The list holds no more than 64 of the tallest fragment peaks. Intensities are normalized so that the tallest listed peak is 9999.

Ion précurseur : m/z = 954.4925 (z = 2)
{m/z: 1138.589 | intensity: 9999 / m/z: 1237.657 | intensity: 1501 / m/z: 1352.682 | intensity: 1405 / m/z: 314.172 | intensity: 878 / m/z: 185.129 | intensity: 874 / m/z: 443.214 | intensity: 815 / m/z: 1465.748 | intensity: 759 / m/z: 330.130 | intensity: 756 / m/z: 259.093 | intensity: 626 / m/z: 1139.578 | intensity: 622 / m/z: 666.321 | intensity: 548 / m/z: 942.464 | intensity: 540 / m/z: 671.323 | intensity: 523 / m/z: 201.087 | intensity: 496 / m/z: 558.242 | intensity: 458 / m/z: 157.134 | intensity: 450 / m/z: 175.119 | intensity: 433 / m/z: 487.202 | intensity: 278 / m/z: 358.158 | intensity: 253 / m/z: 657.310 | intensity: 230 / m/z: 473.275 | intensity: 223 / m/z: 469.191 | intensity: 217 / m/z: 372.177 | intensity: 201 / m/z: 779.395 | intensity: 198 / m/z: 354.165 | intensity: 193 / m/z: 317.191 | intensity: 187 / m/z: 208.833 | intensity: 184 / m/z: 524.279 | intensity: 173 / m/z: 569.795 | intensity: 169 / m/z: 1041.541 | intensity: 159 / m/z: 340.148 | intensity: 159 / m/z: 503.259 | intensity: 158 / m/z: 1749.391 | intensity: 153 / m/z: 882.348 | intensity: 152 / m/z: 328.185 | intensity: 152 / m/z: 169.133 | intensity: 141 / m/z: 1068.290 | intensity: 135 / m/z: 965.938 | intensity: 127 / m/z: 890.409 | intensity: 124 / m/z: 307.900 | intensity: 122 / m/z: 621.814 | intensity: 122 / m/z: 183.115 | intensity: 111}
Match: LAEELDVPVYLYGEAAR
Confidence: almost certain
Mods: none | Chemical formula: C87H134N20O28 | Explained intensity: 85% | Species: Homo sapiens | Observed mass: 1906.970 Da | Order taken from the database: L1-A2, G13-E14
Interpreted peaks: y1 (175.119); y3 (317.191); y5 (503.259); y6 (666.321); y7 (779.395); y8 (942.464); y9 (1041.541); y10 (1138.589); y10(2+) (569.795); y11 (1237.657); y12 (1352.682); b2 (185.129); b3 (314.172); b4 (443.214); b6 (671.323); a2 (157.134); AE internal (201.087); EE internal (259.093); LDV internal (328.185); AEE internal (330.130); ELD-18 internal (340.148); EEL-18 internal (354.165); ELD internal (358.158); EEL internal (372.177); PVYL internal (473.275); EELD internal (487.202)

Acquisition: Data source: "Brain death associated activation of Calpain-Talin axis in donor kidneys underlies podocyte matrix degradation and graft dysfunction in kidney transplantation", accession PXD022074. The specimen is from Homo sapiens. Sample conditions: run type: fraction series; material: kidney cortex biopsy, pooled; fraction: gel slice 12. Cleavage enzyme: trypsin. Acquisition was done on Q Exactive HF.